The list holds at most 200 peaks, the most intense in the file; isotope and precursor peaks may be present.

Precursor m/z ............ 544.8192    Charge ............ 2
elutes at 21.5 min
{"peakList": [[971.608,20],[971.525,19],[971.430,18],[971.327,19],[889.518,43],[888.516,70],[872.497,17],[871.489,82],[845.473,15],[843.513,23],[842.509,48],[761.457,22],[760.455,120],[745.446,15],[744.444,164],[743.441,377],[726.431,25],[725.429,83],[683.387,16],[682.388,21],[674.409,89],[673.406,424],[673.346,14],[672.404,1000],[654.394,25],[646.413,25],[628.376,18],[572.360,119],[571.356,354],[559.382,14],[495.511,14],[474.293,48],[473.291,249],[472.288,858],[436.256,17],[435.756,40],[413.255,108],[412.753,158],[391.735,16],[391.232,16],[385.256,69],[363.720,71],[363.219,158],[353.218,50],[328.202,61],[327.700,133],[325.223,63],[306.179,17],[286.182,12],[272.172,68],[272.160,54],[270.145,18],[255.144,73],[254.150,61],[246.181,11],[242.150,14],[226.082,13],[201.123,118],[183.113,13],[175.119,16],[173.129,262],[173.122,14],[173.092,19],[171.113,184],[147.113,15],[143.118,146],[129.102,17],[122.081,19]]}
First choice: SLQNSSIIVK (99%)
Mods: none
Elemental formula: C47H85N13O16
Calculated mass: 1087.6237 Da
Share of listed intensity explained: 13%
Bonds covered: 6 of 9
Taxon: Spironucleus salmonicida
Neutral mass: 1087.624 Da
Labelled peaks: y1+ (147.113), y2+ (246.181), y5+ (559.382), y6+ (646.413), y7+ (760.455), y8+ (888.516), b2+ (201.123), y1-H2O+ (129.102), y8-NH3+ (871.489), y8-H2O++ (435.756), b2-H2O+ (183.113), a2+ (173.129), y8-H2O++ isotope (436.256), y7+ isotope (761.457), y8-NH3+ isotope (872.497), y8+ isotope (889.518)

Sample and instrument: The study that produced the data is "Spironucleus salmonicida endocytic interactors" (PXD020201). Source species: Spironucleus salmonicida. Recorded for this sample: extract: native anti-HA co-immunoprecipitation eluate. Digestion of the proteins employed trypsin. Acquisition instrument: Orbitrap Fusion Lumos.